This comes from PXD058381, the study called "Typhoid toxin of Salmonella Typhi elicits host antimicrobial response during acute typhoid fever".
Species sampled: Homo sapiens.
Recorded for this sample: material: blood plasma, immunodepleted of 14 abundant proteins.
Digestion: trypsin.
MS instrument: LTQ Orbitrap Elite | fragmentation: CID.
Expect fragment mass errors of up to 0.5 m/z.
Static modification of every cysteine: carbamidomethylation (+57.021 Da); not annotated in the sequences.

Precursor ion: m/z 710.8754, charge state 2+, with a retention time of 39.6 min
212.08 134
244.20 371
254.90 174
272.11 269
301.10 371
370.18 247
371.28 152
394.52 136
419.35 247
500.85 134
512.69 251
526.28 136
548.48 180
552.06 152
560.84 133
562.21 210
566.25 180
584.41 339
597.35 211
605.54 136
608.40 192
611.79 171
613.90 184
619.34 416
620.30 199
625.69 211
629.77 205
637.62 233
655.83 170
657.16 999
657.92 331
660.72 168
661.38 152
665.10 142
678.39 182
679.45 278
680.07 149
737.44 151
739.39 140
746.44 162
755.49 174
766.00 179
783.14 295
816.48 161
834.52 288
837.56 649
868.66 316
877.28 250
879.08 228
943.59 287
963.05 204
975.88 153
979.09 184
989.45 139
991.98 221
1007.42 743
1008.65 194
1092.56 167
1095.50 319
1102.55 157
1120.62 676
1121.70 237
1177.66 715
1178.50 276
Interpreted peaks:
ion	m/z
y2	244.20
y3	301.10
y6	584.41
y8	834.52
b7	837.56
b9-H2O	989.45
b9	1007.42
y10	1092.56
b10-H2O	1102.55
b10	1120.62
b10 M+1	1121.70
b11	1177.66
b11 M+1	1178.50
Candidates:
* KAEEEHLGILGPQ (very high)
Chemical formula: C62H101N17O21
Theoretical neutral mass: 1419.7358 Da
Error: +0.3 ppm
Cleavages seen: 6 of 12
From protein: Ceruloplasmin (CP, P00450)
Location: 799-811
Taxon: Homo sapiens
Neutral mass: 1419.736 Da
Specificity: one end was not made by the enzyme